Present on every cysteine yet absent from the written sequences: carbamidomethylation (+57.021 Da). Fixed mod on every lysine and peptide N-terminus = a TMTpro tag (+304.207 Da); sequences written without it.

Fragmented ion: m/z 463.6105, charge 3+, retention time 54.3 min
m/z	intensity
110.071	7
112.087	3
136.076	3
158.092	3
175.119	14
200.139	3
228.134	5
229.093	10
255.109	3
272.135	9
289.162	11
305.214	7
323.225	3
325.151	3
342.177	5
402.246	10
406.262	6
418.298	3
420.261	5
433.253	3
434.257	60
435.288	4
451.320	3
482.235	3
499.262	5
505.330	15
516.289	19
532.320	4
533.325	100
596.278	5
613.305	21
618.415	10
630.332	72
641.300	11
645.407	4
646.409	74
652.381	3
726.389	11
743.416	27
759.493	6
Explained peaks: 112.087: imm. R-NH3; 158.092: y1-NH3; 175.119: y1; 200.139: int IN-CO; 228.134: int IN; 229.093: int NN; 272.135: y2-NH3; 289.162: y2; 305.214: cleaved tag; 342.177: int INN; 402.246: y3; 406.262: a1; 434.257: b1; 499.262: y4-NH3; 505.330: a2; 516.289: y4; 533.325: b2; 613.305: y5-NH3; 618.415: a3; 630.332: y5; 646.409: b3; 726.389: y6-NH3; 743.416: y6; 759.493: b4
Matches: {"EVLINNINR": "99%"}
Modified residues: only the fixed ones
Elemental formula: C54[13C]7H106N16[15N]2O18
Calculated mass: 1387.8108 Da
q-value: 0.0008
Protein's organism: Rattus norvegicus
Observed mass: 1387.810 Da
Order not fixed by the main ion series: none

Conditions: Sample from Rattus norvegicus. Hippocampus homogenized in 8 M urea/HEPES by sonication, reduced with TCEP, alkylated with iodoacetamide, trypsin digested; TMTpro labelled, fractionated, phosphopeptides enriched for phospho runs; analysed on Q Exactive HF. Sample details: material: hippocampus; time: aged (70 weeks old at start); tmt mix: ethanol gavage and water gavage rats; fraction: 4. Enzyme used for proteolysis: trypsin. Spectrometer: Q Exactive HF.